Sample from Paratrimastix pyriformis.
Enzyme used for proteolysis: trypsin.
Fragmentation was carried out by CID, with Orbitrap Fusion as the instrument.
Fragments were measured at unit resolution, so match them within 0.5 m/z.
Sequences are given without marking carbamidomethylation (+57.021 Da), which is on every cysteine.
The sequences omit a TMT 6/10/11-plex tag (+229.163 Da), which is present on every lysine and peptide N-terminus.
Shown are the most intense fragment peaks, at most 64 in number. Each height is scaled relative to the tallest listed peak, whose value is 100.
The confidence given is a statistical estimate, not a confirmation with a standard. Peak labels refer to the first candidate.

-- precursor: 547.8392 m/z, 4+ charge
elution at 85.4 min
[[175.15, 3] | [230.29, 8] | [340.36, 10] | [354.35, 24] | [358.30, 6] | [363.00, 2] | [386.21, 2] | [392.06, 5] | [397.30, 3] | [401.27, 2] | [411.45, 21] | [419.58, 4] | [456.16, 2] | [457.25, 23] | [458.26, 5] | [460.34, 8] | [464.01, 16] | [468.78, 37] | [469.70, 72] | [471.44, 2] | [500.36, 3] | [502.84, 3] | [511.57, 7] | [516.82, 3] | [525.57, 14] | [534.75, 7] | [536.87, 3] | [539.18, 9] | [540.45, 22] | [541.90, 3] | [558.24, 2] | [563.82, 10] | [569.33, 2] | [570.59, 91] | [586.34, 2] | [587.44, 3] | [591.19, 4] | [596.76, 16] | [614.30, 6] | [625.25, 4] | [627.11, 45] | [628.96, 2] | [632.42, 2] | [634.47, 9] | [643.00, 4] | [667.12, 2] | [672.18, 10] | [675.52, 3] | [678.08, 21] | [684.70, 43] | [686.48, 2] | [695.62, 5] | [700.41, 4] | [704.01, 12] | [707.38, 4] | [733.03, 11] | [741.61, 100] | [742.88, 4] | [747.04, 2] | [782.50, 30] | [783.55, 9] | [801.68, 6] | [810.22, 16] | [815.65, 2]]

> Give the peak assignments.
y1 +R = 175.15; y3 +LL = 401.27; y4 +V = 500.36; y5 +N = 614.30; y7 +PA = 782.50; y8 2+ +K = 570.59; y9 2+ +I = 627.11; y10 2+ +D = 684.70; y11 2+ +N = 741.61; y12 2+ +H = 810.22; y12 3+ = 540.45; b1 +Q = 358.30; b2 +V = 457.25; b4 +LH = 707.38; b4 2+ = 354.35; b5 2+ +N = 411.45; b6 2+ +D = 468.78; b7 2+ +I = 525.57; b8 2+ +K = 704.01; b8 3+ = 469.70; b11 3+ +PAN = 563.82; b12 3+ +V = 596.76; b13 3+ +L = 634.47; b14 3+ +L = 672.18; b2 iso1 = 458.26; y7 iso1 = 783.55

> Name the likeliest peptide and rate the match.
1) QVLHNDIKPANVLLR: 0.99